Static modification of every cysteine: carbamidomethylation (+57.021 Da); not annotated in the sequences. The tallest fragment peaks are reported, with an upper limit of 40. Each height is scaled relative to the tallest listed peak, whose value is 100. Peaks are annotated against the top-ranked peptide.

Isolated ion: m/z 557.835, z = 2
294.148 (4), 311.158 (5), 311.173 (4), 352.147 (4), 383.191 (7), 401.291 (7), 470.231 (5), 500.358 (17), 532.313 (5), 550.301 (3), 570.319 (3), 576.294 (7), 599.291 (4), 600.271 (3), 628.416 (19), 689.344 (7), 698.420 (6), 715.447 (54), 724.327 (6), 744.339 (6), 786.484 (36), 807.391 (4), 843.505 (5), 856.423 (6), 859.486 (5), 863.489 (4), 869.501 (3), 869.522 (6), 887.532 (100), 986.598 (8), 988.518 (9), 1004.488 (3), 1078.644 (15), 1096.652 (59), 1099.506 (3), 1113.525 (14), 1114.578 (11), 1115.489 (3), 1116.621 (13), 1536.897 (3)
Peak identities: 887.532 (y8); 715.447 (y6); 786.484 (y7); 628.416 (y5); 500.358 (y4); 986.598 (y9); 401.291 (y3); 383.191 (b4-NH3); 869.522 (y8-H2O); 698.420 (y6-NH3); 470.231 (b5-NH3); 311.173 (b3-H2O)
ID: QVTASQVILR
How sure: almost certain, 99%
Theoretical neutral mass: 1113.6506 Da
Intensity explained: 55%
Stretches of unproven order: I8-R10

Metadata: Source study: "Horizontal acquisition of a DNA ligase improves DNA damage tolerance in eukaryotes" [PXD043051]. In terms of species, the sample is from Adineta vaga. Conditions of this sample: material: whole animal soluble protein extract. The digestion used trypsin. Spectra were acquired on timsTOF Pro.